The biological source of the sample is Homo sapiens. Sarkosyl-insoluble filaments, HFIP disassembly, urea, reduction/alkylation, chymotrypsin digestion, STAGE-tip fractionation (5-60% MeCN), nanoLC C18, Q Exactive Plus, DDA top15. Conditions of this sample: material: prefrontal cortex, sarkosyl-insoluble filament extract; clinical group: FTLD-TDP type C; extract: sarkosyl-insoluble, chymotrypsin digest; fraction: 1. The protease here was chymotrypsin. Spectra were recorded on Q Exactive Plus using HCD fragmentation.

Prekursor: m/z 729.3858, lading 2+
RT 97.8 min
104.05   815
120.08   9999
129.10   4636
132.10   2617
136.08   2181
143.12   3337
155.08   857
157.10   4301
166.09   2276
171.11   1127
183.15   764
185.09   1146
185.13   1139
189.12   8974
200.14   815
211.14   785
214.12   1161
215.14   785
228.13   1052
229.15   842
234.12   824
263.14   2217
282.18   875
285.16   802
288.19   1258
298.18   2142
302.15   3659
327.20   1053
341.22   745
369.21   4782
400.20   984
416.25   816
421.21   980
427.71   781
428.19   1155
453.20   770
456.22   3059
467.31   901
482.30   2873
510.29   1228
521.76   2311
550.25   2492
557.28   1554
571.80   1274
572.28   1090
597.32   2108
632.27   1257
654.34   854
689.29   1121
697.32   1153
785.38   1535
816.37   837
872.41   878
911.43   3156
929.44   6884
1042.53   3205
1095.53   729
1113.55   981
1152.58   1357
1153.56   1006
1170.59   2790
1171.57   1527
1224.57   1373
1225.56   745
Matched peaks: y1 (132.10), y2 (189.12), y3 (288.19), y5 (416.25), b2 (185.09), b3 (298.18), b4 (369.21), b5 (482.30), b6 (597.32), b7 (654.34), b8 (785.38), b9 (872.41), b10 (929.44), b11 (1042.53), b13 (1170.59), y2-H2O (171.11), y4-H2O (327.20), b10-H2O (911.43), b13-H2O (1152.58), a2 (157.10), a4 (341.22), internal-PI-CO (183.15), internal-IA (185.13), internal-PI (211.14), internal-GVG (214.12), internal-AGV (228.13), internal-PIA (282.18), internal-AGVG (285.16), internal-PIAID (510.29), imm M (104.05)
Sequences that fit:
- SPIAIDGMSGLAGVGL (99%)
Modified residues: none
Formula: C63H108N16O21S
Explained intensity: 51%
Cleavages seen: 13 of 15
Organism: Homo sapiens
Neutral mass: 1456.757 Da
Stretches of unproven order: S1-P2, A12-G13